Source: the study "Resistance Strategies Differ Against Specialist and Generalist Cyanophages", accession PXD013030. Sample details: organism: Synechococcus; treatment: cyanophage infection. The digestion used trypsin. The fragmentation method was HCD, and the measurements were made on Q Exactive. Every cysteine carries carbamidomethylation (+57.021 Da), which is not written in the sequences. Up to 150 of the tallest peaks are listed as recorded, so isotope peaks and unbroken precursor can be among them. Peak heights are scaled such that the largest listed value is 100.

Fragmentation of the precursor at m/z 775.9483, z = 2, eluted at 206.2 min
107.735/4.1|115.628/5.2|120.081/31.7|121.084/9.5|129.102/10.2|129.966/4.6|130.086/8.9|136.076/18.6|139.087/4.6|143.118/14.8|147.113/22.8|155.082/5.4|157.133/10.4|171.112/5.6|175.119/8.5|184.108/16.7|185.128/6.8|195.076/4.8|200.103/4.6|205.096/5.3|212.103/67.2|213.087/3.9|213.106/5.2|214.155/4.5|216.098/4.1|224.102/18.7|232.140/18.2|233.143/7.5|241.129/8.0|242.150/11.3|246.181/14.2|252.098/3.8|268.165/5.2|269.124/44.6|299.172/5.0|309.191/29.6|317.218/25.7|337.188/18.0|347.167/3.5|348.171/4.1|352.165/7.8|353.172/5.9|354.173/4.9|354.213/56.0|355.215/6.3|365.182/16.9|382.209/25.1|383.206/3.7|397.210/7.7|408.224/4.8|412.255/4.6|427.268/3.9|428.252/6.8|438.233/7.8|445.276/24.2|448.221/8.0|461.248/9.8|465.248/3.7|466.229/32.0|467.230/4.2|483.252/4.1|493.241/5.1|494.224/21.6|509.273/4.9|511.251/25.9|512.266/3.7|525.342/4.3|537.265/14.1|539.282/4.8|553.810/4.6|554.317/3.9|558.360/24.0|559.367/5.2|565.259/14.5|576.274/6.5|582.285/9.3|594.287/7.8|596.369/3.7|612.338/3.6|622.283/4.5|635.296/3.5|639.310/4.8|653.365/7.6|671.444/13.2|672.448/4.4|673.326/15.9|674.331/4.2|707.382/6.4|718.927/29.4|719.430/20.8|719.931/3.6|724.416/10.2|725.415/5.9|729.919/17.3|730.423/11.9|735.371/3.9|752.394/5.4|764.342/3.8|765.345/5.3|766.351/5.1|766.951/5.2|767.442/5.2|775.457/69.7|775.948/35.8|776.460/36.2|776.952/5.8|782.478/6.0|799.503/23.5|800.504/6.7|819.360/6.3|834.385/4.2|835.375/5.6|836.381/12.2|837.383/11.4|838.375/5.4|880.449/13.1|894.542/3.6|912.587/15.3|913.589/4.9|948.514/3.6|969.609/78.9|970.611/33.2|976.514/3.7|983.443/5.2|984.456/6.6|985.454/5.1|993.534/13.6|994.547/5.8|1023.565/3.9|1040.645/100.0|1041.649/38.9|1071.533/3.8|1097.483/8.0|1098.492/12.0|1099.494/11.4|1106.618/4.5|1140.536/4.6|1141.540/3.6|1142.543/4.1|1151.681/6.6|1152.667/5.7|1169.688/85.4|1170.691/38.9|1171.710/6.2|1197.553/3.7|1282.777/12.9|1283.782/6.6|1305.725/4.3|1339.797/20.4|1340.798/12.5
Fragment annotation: no ion series assigned
Ranking: no confident match
Precursor neutral mass: 1549.882 Da